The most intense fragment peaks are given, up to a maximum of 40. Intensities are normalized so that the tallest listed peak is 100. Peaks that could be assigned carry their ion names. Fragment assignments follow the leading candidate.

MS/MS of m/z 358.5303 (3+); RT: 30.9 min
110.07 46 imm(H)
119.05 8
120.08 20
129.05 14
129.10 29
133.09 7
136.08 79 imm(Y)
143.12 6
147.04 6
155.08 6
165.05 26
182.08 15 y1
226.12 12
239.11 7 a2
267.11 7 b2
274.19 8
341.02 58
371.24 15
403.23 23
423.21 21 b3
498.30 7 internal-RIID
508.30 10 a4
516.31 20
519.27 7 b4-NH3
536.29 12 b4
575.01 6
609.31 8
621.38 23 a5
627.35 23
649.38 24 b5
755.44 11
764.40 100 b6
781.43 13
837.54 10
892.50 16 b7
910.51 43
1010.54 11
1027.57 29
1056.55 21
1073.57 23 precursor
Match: HERIIDKY
How sure: near certain, 99%
Next best: -
Modifications: none
Molecular formula: C48H76N14O14
Calculated mass: 1072.5665 Da
Precursor mass error: +2.3 ppm
Bond coverage: 6 of 7
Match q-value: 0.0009
Protein match: Nucleolar complex protein 3 homolog (NOC3L, Q8WTT2)
Organism: Homo sapiens
Neutral mass: 1072.569 Da

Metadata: Species: Homo sapiens. Protease digestion: not performed. Spectra from Orbitrap Ascend.